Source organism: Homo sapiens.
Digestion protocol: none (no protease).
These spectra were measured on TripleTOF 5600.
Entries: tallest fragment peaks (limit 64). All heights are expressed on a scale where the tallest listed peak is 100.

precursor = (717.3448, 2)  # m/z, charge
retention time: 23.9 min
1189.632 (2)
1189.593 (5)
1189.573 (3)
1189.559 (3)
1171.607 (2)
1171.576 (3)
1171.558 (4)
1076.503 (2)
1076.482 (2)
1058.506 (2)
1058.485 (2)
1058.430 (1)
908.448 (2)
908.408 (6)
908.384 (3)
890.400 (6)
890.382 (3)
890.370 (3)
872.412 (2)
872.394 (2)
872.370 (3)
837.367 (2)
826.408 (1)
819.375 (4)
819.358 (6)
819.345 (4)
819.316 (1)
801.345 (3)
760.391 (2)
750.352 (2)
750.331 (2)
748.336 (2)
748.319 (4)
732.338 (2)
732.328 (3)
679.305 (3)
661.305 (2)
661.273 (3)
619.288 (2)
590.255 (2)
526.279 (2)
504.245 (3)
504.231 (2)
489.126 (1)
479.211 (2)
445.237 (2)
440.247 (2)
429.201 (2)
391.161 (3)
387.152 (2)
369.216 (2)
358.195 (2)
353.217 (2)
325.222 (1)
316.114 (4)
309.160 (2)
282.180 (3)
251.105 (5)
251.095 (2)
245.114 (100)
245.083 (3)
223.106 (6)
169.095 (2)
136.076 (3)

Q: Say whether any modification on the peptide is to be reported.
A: No modifications to list.

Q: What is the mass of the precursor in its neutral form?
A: Neutral mass = 2 × (m/z − 1.00728) = 1432.675 Da.

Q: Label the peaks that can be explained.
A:
y2	245.11
y3	358.20
y5	526.28
b2	251.11
b4	479.21
b6	679.31
b7	750.33
b8	837.37
b9	908.41
b11	1076.48
b12	1189.57
b5-H2O	590.26
b6-H2O	661.27
b7-H2O	732.33
b8-H2O	819.36
b9-H2O	890.38
b11-H2O	1058.49
b12-H2O	1171.56
a2	223.11
int(PAI)	282.18
int(DEA)	316.11
int(APAI)	353.22
int(DEAA)	387.15
int(LDEA)	429.20
immonium Y	136.08

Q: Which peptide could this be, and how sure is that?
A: SYLDEAASAPAIPE (prob. 0.99)

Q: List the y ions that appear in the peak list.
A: y2, y3 and y5.

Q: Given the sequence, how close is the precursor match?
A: The m/z should be 717.3434 in theory, so the error is +2.0 ppm.

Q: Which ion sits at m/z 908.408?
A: m/z 908.408 is due to b9, that is, the first 9 residues (SYLDEAASA), charge 1+.